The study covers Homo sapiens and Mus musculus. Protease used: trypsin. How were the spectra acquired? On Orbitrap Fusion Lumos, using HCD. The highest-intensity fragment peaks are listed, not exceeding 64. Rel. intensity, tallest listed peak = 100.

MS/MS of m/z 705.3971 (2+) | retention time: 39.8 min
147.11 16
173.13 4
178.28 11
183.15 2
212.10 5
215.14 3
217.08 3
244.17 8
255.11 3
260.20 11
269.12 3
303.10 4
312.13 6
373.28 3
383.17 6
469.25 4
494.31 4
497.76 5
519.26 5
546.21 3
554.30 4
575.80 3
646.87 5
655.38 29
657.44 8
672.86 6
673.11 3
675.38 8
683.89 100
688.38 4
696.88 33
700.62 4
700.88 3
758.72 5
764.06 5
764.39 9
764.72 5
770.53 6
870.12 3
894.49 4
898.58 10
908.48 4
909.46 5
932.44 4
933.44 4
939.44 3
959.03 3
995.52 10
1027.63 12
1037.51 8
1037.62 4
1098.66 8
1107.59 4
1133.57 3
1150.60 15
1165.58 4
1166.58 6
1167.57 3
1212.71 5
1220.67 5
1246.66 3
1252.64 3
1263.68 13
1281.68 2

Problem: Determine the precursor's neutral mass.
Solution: (m/z − 1.00728) × 2 = 1408.780 Da.

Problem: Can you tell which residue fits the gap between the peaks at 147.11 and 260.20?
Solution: Difference 113.09, in line with leucine or isoleucine (L/I) (residue mass 113.08).

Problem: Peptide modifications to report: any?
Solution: Yes, report carbamylation on the N-terminus.

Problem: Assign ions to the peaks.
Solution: y1 +K (147.11), y2 +L (260.20), y3 +L (373.28), y5 +RQ (657.44), y6 +L (770.53), y7 +Q (898.58), y8 +E (1027.63), y9 +A (1098.66), y10 +N (1212.71), y11^2+ +P (655.38), b3 +(+43.01)-GPN (312.13), b4 +A (383.17), b8 (909.46), b9 +Q (1037.51), b9^2+ (519.26), b10 +L (1150.60), b10^2+ (575.80), b11 +L (1263.68), y11-17^2+ (646.87), b10-17 (1133.57), b11-17 (1246.66), prec-17^2+ (696.88), internal PN (212.10)

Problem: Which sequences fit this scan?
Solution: (+43.01)-GPNAEQLRQLLK - 0.90

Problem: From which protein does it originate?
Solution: Serine/threonine-protein phosphatase 6 regulatory subunit 1 (PPP6R1, Q9UPN7, Homo sapiens), residues 481 to 492.

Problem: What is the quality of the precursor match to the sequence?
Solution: Calculation gives m/z 705.3966, hence an error of +0.7 ppm.

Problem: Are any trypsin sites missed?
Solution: Uncut after R8; total 1.

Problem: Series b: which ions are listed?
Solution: b3, b4, b8, b9, b10 and b11.